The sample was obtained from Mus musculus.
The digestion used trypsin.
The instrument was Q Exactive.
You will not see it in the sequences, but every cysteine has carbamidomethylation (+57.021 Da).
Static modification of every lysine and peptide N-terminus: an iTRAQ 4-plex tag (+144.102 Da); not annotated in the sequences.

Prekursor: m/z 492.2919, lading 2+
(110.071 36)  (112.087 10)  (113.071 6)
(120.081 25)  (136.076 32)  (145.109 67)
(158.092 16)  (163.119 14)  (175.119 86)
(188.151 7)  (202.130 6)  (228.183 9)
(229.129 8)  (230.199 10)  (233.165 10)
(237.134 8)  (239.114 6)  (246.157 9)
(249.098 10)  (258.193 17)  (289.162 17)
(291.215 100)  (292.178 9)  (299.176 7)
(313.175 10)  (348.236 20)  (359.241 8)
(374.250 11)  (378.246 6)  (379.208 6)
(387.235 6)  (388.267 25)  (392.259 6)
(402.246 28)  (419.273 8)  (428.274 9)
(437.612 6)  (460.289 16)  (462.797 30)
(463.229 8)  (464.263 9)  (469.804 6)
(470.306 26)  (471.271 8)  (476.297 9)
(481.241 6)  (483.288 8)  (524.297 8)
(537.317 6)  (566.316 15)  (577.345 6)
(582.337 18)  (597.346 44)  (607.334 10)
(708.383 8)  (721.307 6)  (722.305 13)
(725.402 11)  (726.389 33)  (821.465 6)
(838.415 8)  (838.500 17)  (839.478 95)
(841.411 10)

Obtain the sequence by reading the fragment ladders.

At charge 2+, a precursor m/z of 492.2919 gives a neutral mass of 982.569 Da.

y series, reading in from the C-terminus, initial value water plus a proton (19.018):
y1 175.119: +156.101 = R
y2 246.157: +71.038 = A
y3 359.241: +113.084 = L/I
y4 460.289: +101.048 = T
y5 597.346: +137.057 = H
y6 726.389: +129.043 = E
Spacing between the final y ion and MH+: 257.19 = L/I with the terminal +144.10

From the N-terminus, the b series, with one proton (1.007) as its origin:
b1 258.193: +257.186 = L/I with the terminal +144.10
b2 387.235: +129.042 = E
b3 524.297: +137.062 = H

LEHTLAR, calculated mass 982.568 Da, is the peptide that was matched. The steps do not tell L from I, so the letters chosen there are not shown by the ladders.

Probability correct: 0.99
Peak annotations: y1 (175.119), intact tag (145.109), y5 (597.346), immonium H (110.071), y6 (726.389), b1 (258.193), y4 (460.289), y1-NH3 (158.092), b4^2 (313.175), b4-H2O (607.334), a1 (230.199), immonium R-NH3 (112.087), y2 (246.157), b3 (524.297), p-H2O^2 (483.288), y6-H2O (708.383), y2-NH3 (229.129), y3 (359.241), y5^2 (299.176), int(EHTL) (481.241), b2 (387.235)